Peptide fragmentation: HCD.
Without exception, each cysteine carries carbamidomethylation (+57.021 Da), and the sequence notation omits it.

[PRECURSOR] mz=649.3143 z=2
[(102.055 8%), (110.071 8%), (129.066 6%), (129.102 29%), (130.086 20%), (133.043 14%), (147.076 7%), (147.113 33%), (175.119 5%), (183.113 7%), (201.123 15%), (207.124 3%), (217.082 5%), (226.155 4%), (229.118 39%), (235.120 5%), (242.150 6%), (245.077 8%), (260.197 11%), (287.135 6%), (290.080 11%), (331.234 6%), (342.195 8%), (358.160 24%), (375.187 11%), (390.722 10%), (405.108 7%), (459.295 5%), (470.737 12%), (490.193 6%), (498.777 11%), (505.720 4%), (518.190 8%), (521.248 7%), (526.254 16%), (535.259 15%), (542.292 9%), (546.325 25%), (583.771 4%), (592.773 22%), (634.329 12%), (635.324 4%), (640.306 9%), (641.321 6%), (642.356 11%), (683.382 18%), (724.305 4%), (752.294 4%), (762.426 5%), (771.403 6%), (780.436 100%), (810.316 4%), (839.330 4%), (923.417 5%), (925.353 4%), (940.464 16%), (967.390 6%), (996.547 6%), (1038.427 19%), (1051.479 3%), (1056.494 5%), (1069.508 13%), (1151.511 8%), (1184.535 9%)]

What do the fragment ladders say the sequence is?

The precursor ion at m/z 649.3143 carries charge 2+, so its neutral mass is 1296.614 Da.

Beginning at water plus a proton (19.018), read the y ions from the C-terminus:
y1 147.113: +128.095 = K
y2 260.197: +113.084 = L/I
y3 331.234: +71.037 = A
y4 459.295: +128.061 = Q
y5 546.325: +87.030 = S
y6 683.382: +137.057 = H
y7 780.436: +97.054 = P
y8 940.464: +160.028 = C(+57.02)
y9 1069.508: +129.044 = E
y10 1184.535: +115.027 = D
Step from the final y ion to the whole peptide (MH+): 113.09 = L/I

With a proton (1.007) as the starting point, the b ladder from the N-terminus reads:
b2 229.118: +228.111 = a gap consistent with D + L/I, or E + V, or M + P
b3 358.160: +129.042 = E
b4 518.190: +160.030 = C(+57.02)
b6 752.294: +234.104 = a gap consistent with A + Y, or F + S, or H + P
b7 839.330: +87.036 = S
b8 967.390: +128.060 = Q
b9 1038.427: +71.037 = A
b10 1151.511: +113.084 = L/I
From the final b ion to the full peptide (MH+, water subtracted): 128.10 = K

Calculated mass 1296.613 Da; matched peptide LDECPHSQALK. The ladders do not distinguish L from I.

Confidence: very strong
Interpreted peaks: {"Imm-E": 102.055, "Imm-H": 110.071, "y(1)-H2O": 129.102, "y(1)-NH3": 130.086, "Imm-C(cam)": 133.043, "y(1)": 147.113, "a(2)": 201.123, "internal PH-CO": 207.124, "internal DE-CO": 217.082, "b(2)": 229.118, "internal PH": 235.120, "internal DE": 245.077, "y(2)": 260.197, "internal SQA": 287.135, "internal EC": 290.080, "y(3)": 331.234, "y(6)++": 342.195, "b(3)": 358.160, "y(7)++": 390.722, "internal DEC": 405.108, "y(4)": 459.295, "y(8)++": 470.737, "a(4)": 490.193, "b(4)": 518.190, "internal PHSQA": 521.248, "y(9)-H2O++": 526.254, "y(9)++": 535.259, "y(5)": 546.325, "y(10)-H2O++": 583.771, "y(10)++": 592.773, "internal PHSQAL": 634.329, "prec-H2O++": 640.306, "y(6)": 683.382, "a(6)": 724.305, "b(6)": 752.294, "y(7)-H2O": 762.426, "y(7)": 780.436, "b(7)": 839.330, "y(8)": 940.464, "b(8)": 967.390, "b(9)": 1038.427, "y(9)": 1069.508, "b(10)": 1151.511, "y(10)": 1184.535}